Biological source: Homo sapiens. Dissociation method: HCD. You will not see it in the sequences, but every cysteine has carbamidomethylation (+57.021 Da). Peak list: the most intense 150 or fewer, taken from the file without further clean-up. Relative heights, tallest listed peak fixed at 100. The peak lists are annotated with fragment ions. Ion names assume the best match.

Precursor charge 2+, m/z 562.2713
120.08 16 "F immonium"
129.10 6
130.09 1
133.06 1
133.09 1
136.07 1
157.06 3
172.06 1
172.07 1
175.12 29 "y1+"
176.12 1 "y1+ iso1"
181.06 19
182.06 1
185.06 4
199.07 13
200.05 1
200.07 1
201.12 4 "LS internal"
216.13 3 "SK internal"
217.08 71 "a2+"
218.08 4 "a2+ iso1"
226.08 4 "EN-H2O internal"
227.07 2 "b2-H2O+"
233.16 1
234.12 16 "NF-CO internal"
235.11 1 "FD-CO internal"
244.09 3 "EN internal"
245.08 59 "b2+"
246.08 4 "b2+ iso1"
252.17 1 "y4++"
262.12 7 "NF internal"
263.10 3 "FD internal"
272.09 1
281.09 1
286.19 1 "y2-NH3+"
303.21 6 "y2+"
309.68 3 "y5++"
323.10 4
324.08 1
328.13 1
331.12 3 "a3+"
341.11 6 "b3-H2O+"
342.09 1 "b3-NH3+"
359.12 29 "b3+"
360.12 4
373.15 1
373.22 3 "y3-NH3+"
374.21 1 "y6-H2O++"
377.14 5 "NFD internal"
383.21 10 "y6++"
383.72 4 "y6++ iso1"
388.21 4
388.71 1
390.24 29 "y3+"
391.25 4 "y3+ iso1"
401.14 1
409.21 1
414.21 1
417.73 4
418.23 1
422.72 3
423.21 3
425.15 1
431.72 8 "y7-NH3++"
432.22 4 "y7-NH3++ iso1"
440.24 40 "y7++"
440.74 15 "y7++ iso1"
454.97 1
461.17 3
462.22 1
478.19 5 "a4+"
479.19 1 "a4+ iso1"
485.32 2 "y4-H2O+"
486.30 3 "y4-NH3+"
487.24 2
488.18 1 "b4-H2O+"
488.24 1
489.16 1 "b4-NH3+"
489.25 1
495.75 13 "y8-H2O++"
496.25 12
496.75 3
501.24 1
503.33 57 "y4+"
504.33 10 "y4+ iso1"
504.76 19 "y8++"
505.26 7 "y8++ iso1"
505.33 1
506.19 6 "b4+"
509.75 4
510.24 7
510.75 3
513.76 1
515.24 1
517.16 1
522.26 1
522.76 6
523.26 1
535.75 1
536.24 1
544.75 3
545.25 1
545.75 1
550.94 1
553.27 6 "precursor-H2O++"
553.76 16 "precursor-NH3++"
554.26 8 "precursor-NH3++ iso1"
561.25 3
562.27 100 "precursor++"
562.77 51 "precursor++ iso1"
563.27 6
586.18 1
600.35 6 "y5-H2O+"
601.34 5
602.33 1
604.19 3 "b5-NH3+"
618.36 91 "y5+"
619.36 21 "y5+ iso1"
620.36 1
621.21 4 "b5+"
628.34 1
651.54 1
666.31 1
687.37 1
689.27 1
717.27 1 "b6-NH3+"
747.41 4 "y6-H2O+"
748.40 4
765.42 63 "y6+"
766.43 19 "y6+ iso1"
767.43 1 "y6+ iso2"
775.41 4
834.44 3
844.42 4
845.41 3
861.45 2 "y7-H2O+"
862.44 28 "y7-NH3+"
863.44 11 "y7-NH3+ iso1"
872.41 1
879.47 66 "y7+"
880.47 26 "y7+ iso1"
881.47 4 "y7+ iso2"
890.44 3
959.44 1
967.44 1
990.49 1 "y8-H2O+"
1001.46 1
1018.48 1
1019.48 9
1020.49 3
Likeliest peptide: DENFDLSKR, 0.99
Mods: none
Elemental formula: C47H74N14O18
Calculated monoisotopic mass: 1122.5306 Da
Mass error: -2.2 ppm
Intensity explained: 84%
Source protein: Calcium-binding and coiled-coil domain-containing protein 2 (CALCOCO2, Q13137)
Position in protein: 305-313
Protein's organism: Homo sapiens
Precursor neutral mass: 1122.528 Da